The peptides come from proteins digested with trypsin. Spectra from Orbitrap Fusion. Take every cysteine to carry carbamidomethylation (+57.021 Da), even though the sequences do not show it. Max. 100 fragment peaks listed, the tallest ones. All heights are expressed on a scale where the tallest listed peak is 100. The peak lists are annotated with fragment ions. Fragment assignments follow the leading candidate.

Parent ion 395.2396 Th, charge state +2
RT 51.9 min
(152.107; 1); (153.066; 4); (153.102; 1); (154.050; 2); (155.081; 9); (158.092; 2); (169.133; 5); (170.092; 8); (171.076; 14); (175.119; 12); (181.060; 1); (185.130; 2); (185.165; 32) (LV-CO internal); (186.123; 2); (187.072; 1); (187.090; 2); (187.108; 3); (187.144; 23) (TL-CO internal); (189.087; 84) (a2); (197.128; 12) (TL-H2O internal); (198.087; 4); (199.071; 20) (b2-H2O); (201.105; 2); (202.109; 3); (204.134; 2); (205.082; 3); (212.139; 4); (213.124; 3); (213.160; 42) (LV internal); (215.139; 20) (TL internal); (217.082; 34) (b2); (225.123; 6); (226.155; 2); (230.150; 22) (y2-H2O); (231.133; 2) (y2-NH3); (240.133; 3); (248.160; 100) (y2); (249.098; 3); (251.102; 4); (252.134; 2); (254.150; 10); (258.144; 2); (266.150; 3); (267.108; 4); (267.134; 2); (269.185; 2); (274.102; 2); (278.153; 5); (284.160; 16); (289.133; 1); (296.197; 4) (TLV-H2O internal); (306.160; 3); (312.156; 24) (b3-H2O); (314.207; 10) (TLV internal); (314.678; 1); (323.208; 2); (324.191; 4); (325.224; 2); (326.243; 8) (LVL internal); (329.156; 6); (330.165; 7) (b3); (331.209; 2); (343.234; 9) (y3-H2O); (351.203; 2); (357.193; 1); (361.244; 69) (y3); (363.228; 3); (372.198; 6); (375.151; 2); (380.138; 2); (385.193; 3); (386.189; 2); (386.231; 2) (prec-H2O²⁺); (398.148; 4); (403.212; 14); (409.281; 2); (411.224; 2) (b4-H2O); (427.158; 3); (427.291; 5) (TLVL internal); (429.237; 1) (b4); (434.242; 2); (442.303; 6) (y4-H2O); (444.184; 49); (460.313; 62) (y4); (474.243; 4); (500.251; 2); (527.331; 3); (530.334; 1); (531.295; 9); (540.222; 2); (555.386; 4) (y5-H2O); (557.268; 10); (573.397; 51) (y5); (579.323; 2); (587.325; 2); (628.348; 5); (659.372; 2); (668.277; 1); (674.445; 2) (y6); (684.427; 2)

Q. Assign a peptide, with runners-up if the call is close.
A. {"DTLVLTK": 0.99}
Probably mixed in: RGDDLPPGVMK (3+, m/z 395.54): y2 278.153, b3 329.156, y4 434.242, b4 444.184, y5 531.295, b5 557.268, y6 628.348